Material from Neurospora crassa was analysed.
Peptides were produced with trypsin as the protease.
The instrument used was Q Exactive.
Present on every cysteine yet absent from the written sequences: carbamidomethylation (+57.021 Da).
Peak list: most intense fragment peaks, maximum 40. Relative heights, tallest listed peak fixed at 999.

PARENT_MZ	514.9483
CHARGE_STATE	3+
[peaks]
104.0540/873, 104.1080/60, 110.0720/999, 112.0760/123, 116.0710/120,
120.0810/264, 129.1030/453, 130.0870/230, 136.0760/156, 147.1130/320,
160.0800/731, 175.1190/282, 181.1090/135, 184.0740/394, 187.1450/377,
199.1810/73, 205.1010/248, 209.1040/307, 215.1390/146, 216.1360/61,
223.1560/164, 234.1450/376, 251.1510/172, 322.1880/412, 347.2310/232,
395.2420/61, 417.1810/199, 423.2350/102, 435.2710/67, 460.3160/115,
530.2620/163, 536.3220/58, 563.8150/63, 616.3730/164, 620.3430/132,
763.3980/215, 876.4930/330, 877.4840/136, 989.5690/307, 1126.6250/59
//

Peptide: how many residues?
13 amino acid residues.

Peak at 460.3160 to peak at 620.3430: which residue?
Spacing 160.0270 -> cysteine (C) with carbamidomethylation, residue mass 160.0306.

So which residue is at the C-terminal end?
Lysine, i.e. K.

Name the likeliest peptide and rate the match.
MTIAHLIE[Methyl]CLLSK (confidence 90%)

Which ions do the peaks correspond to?
104.0540 is Imm-M, 110.0720 is Imm-H, 129.1030 is y1-H2O+, 130.0870 is y1-NH3+, 147.1130 is y1+, 181.1090 is int. AH-CO, 187.1450 is int. TI-CO, 205.1010 is a2+, 209.1040 is int. AH, 215.1390 is int. TI, 216.1360 is y2-H2O+, 223.1560 is int. HL-CO, 234.1450 is y2+, 251.1510 is int. HL, 322.1880 is int. IAH, 347.2310 is y3+, 417.1810 is int. IE[Methyl]C, 423.2350 is int. TIAH, 435.2710 is int. IAHL, 460.3160 is y4+, 530.2620 is int. LIE[Methyl]C, 563.8150 is y9++, 620.3430 is y5+, 763.3980 is y6+, 876.4930 is y7+, 989.5690 is y8+, 1126.6250 is y9+

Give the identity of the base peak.
The identity of the m/z 110.0720 peak is Imm-H: the immonium ion of histidine.